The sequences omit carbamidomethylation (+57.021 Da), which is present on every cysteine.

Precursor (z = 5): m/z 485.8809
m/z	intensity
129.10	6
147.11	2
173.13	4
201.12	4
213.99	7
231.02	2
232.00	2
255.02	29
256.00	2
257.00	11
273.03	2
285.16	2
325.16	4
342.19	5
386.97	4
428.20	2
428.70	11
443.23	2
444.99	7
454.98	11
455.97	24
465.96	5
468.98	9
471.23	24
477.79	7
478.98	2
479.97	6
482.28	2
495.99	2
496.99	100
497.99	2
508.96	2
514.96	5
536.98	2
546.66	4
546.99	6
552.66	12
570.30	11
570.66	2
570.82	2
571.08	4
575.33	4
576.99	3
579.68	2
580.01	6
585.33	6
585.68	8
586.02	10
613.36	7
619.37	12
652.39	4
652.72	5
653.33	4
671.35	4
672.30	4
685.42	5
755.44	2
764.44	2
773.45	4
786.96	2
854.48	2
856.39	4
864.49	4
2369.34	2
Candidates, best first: {"RQGEVTVLSVGRFRVTKVEHK": "90%"}
Modifications: none; Chemical formula: C106H181N35O30; Monoisotopic mass: 2424.3714 Da; Intensity explained: 27%; Species: Homo sapiens; Measured neutral mass: 2424.368 Da
Peaks accounted for: 147.11 y1+; 514.96 y13+++; 552.66 y14+++; 585.68 y15+++; 619.37 y16+++; 652.39 y17+++; 285.16 b2+; 342.19 b3+; 471.23 b4+; 570.30 b5+; 671.35 b6+; 129.10 y1-H2O+; 325.16 b3-NH3+; 653.33 b6-H2O+; 443.23 a4+; 482.28 parent-H2O^5; 586.02 y15+++ 13C; 652.72 y17+++ 13C

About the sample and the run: Sample origin: Homo sapiens. The peptides result from digestion with trypsin. MS2 fragmentation method: HCD.